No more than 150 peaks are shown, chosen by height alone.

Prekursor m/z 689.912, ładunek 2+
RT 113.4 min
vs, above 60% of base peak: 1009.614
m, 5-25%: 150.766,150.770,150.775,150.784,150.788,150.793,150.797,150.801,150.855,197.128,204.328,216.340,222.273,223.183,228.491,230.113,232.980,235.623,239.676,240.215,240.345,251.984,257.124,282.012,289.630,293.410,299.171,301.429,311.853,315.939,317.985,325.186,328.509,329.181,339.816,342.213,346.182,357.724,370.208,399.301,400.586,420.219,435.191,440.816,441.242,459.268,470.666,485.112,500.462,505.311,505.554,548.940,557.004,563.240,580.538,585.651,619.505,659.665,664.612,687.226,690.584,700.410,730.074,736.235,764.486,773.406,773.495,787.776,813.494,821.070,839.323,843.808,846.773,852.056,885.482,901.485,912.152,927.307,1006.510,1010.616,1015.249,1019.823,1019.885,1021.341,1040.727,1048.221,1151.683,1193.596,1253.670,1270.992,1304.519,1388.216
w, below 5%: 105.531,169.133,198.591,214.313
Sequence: GGIAAPVLGAILGGGR
Estimated confidence: good
Theoretical neutral mass: 1377.8092 Da
Backbone bonds with an ion: 7 of 15
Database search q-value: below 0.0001
From protein: Uncharacterized protein (CHLRE_11g482001v5, A0A2K3D8S7)
Protein positions: 494-509
Measured neutral mass: 1377.809 Da
Annotation: 299.17 b(4), 342.21 a(5), 346.18 y(4), 370.21 b(5), 459.27 y(5), 505.31 y(11)(2+), 700.41 y(8), 813.49 y(9), 1009.61 y(11), 1010.62 y(11) M+1, 1151.68 y(13)

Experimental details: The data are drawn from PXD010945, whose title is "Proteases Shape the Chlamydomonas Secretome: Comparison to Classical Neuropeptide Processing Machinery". Material from Chlamydomonas reinhardtii was analysed. Conditions of this sample: material: soluble secretome of mating gametes; extract: SDS-PAGE gel slice, tryptic digest. Proteolysis was carried out with trypsin. What were the spectra measured on? Orbitrap Fusion.